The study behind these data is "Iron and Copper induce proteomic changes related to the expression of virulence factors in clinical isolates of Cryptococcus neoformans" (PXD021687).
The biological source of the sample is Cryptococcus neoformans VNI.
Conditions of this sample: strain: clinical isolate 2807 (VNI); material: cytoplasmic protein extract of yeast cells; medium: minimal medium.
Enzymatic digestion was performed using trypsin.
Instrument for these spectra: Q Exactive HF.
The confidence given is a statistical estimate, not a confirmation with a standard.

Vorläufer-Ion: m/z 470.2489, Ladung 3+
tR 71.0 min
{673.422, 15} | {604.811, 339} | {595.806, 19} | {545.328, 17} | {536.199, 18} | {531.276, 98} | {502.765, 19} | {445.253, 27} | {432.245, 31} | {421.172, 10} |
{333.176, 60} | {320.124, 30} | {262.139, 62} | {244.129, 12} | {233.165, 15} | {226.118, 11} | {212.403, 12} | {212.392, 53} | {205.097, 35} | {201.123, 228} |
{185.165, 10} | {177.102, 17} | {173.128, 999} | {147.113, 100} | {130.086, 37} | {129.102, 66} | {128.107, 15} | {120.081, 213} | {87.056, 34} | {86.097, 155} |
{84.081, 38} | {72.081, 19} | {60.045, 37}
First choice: SLFGDTDKLVADK, 0.99
Mods: none
Precursor error: +0.2 ppm
Explained intensity: 94%
Bonds covered: 10 of 12
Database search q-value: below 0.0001
Precursor neutral mass: 1407.725 Da
Order taken from the database: S1-L2, T6-D7
What each peak is:
173.128,a2
604.811,y11^2
201.123,b2
120.081,immonium F
86.097,immonium L/I
147.113,y1
531.276,y10^2
129.102,y1-18
262.139,y2
333.176,y3
84.081,immonium K-17
130.086,y1-17
60.045,a1
205.097,internal FG
432.245,y4
320.124,internal FGD
445.253,y8^2
502.765,y9^2
72.081,immonium V
595.806,y11-18^2
177.102,internal FG-28
545.328,y5
673.422,y6
244.129,y2-18
421.172,internal FGDT